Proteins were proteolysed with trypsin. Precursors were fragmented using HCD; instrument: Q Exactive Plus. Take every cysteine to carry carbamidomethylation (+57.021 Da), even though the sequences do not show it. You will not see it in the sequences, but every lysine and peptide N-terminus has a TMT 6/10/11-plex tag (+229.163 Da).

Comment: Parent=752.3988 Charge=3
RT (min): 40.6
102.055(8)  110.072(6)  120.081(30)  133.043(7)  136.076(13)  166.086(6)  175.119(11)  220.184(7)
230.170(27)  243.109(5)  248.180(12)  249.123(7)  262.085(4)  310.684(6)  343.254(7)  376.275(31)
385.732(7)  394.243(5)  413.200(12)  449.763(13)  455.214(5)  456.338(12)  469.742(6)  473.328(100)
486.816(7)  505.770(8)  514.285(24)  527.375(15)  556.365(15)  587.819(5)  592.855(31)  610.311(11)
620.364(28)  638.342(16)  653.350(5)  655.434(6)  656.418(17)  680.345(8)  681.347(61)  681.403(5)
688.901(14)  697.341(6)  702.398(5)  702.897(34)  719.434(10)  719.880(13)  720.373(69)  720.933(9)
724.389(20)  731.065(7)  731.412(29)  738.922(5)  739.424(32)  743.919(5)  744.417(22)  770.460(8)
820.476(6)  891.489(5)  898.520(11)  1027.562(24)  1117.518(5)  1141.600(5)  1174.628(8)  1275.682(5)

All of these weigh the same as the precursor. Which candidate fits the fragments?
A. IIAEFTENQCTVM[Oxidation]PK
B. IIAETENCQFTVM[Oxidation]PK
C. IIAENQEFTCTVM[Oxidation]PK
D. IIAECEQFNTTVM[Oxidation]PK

Option C, IIAENQEFTCTVM[Oxidation]PK. Matches (b and y ions) = 11 for A, 10 for B, 15 for C and 11 for D.

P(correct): 99%
Peak annotations:
102.06	imm E
120.08	imm F
133.04	imm C(cam)
230.17	cleaved tag
310.68	y3 2+
343.25	b1
376.28	y1
456.34	b2
473.33	y2
527.38	b3
556.37	y3-CH4SO
620.36	y3
655.43	y4-CH4SO
656.42	b4
719.43	y4
731.07	precursor-CH4SO 3+
770.46	b5
820.48	y5
898.52	b6
1027.56	b7
1174.63	b8
1275.68	b9